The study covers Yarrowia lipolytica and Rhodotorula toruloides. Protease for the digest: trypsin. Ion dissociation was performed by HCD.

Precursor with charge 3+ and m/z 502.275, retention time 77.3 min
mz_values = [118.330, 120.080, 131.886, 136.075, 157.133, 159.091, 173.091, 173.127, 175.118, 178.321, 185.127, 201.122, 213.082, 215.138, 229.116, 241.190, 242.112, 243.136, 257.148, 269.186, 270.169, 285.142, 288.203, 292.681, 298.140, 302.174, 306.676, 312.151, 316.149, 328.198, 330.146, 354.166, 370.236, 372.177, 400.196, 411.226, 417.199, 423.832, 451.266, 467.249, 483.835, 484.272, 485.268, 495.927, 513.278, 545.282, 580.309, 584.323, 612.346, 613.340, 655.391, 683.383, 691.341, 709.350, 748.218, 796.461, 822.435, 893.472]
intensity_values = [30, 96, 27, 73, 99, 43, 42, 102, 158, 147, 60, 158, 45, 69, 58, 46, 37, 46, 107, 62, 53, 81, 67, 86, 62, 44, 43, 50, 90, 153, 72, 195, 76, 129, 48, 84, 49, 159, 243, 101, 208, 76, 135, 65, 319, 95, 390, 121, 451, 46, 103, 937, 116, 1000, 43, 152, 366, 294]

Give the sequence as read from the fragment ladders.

The precursor ion at m/z 502.275 carries charge 3+, so its neutral mass is 1503.803 Da.

The y-ion series, read from the C-terminus, with a start of 19.018 (water plus a proton):
y1 175.118: +156.100 = R
y2 288.203: +113.085 = L/I
y3 451.266: +163.063 = Y
y4 580.309: +129.043 = E
y5 709.350: +129.041 = E
y6 822.435: +113.085 = L/I
y7 893.472: +71.037 = A
The gap from the last y ion to the whole peptide (MH+) is 611.34, which corresponds to residues not identified by this step

The b series goes from the N-terminus, and its starting value is a proton (1.007):
b 400.196: +399.189 = residues not identified by this step
b 513.278: +113.082 = L/I
b 612.346: +99.068 = V
b 683.383: +71.037 = A
b 796.461: +113.078 = L/I

From these steps alone: <399.189>LVALEEYLR. Read L as L or I.

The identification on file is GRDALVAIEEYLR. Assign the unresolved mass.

GRDA accounts for the 399.189 gap (calc. 399.187).
Its calculated mass is 1503.805 Da, and the precursor gives 1503.803.

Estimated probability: 99%
Ion assignments: 136.08 -> immonium Y, 157.13 -> internal AL-CO, 175.12 -> y1, 185.13 -> internal AL, 215.14 -> internal IE-CO, 243.14 -> internal IE, 288.20 -> y2, 306.68 -> b6 2+, 354.17 -> internal IEE-H2O, 372.18 -> internal IEE, 400.20 -> b4, 451.27 -> y3, 513.28 -> b5, 580.31 -> y4, 612.35 -> b6, 655.39 -> a7, 683.38 -> b7, 691.34 -> y5-H2O, 709.35 -> y5, 796.46 -> b8, 822.44 -> y6, 893.47 -> y7